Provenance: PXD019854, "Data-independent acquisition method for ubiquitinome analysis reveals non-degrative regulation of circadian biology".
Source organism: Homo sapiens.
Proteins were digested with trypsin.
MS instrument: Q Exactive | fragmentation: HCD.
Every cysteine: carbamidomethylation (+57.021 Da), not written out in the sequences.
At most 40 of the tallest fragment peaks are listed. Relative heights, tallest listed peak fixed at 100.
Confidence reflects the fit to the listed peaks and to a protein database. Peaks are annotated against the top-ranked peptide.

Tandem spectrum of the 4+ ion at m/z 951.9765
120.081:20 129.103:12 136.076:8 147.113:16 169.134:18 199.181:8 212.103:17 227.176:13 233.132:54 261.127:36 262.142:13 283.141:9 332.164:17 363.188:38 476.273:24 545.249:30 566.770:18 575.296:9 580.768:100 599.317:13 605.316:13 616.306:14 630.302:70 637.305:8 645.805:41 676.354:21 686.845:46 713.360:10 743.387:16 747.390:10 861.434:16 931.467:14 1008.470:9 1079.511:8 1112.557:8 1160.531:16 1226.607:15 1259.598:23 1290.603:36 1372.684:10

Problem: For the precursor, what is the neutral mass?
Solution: Computed: 3803.877 Da. Method: (m/z − 1.00728) × 4.

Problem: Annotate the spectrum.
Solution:
120.081  Imm-F
129.103  y1-H2O
147.113  y1
199.181  int(LL-CO)
212.103  int(PN)
227.176  int(LL)
233.132  a2
261.127  b2
262.142  y2
283.141  int(PNA)
332.164  b3
363.188  y3
476.273  y4
545.249  b9^2
575.296  int(FANK(gg))
580.768  b10^2
599.317  int(K(gg)QDL)
605.316  y5
630.302  b11^2
645.805  y12^2
676.354  y6
686.845  b12^2
743.387  b13^2
747.390  y7
861.434  y8
1008.470  y9
1079.511  y10
1160.531  b10
1226.607  y12-CH4SO
1259.598  b11
1290.603  y12
1372.684  b12

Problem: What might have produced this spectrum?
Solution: {"M(ox)LAEDELRDAVLLVFANK(gg)QDLPNAM(ox)NAAEITDK": "almost certain"}

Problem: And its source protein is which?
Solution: ADP-ribosylation factor 1 (ARF1, P84077), residues 110 to 142 (other genes whose proteins hold it: 1).

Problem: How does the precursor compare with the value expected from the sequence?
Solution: Since the calculated m/z is 951.9750, the error works out to +1.6 ppm.